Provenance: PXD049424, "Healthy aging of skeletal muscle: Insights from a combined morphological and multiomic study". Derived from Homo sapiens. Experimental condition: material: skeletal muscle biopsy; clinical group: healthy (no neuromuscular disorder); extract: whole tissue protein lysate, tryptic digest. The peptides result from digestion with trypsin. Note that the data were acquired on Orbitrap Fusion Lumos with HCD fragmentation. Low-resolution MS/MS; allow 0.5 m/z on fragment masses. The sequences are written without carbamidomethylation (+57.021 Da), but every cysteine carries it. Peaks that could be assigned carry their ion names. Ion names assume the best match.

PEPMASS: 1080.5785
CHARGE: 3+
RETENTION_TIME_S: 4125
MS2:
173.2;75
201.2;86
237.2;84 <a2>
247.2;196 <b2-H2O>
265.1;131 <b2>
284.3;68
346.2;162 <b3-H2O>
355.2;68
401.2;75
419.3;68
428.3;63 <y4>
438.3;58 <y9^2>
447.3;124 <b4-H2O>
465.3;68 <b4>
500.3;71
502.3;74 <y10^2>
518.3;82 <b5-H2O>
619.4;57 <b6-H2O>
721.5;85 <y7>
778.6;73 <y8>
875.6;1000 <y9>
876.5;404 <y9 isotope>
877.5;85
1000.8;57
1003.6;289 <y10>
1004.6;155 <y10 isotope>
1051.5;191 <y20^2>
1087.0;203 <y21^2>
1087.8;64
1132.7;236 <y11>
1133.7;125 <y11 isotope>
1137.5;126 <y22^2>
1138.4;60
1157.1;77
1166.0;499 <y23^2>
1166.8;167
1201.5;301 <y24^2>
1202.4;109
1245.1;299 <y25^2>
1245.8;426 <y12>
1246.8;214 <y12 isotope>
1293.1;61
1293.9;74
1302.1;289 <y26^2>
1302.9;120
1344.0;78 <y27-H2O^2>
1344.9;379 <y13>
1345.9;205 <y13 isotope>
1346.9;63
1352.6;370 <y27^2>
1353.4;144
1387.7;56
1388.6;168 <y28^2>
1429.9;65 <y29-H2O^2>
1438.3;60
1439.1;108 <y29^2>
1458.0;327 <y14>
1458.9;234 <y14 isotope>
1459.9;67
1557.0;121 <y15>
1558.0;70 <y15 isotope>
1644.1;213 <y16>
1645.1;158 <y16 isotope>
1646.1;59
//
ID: YTVTATNSAGTATEN[+0.9840]LSVIVLEKPGPPVGPVR, moderate, 80%; something else, very weak, 20%
Neutral mass: 3238.714 Da